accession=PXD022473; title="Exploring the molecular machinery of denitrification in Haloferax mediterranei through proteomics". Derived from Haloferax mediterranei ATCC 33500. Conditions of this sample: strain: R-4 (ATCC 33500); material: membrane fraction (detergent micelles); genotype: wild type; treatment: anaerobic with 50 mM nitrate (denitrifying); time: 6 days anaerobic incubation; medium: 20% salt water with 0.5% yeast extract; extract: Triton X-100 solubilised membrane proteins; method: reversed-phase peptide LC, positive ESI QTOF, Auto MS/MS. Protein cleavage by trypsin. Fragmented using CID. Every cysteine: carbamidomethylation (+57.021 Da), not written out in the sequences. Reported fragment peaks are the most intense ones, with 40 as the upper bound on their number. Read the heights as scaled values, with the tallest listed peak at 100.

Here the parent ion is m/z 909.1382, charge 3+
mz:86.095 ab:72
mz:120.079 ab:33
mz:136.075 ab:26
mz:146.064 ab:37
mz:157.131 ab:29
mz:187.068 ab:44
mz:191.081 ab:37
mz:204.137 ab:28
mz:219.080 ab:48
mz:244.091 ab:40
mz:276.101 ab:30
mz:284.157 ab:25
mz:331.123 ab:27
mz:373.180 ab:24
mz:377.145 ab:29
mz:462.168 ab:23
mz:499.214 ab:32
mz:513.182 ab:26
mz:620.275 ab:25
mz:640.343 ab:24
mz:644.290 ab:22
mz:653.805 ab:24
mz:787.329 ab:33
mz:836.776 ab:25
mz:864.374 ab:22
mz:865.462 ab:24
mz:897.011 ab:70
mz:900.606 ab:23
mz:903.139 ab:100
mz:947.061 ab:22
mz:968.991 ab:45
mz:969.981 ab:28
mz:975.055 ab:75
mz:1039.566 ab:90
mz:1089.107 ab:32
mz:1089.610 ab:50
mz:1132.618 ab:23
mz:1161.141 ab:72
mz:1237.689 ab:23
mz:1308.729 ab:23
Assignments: y2+ +GK = 204.14 | y6+ = 640.34 | y18++ = 897.01 | y20++ +GV = 975.06 | y21++ +E = 1039.57 | y22++ +V = 1089.11 | y23++ +S = 1132.62 | y24++ +G = 1161.14 | y27+++ +SGE = 865.46 | b2+ +MS = 219.08 | b3+ +G = 276.10 | b5+ +EG = 462.17 | a2+ = 191.08 | parent-H2O+++ = 903.14 | internal GEG = 244.09 | internal SGEG = 331.12 | immonium L/I = 86.10 | y22++ isotope = 1089.61
Peptide call: MSGEGSVEGVTVTAIAGIEIALHDLAGK
Chance of being right: 90%
Lower-ranked matches: none found
PTMs: none
Formula: C117H197N31O41S
Mass error: -2.8 ppm
Explained intensity: 58%
Cleavages seen: 11 of 27
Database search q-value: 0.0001
Protein match: Gluconate dehydratase (gnaD, I3R4V0)
Residues: 106-133
Species: Haloferax mediterranei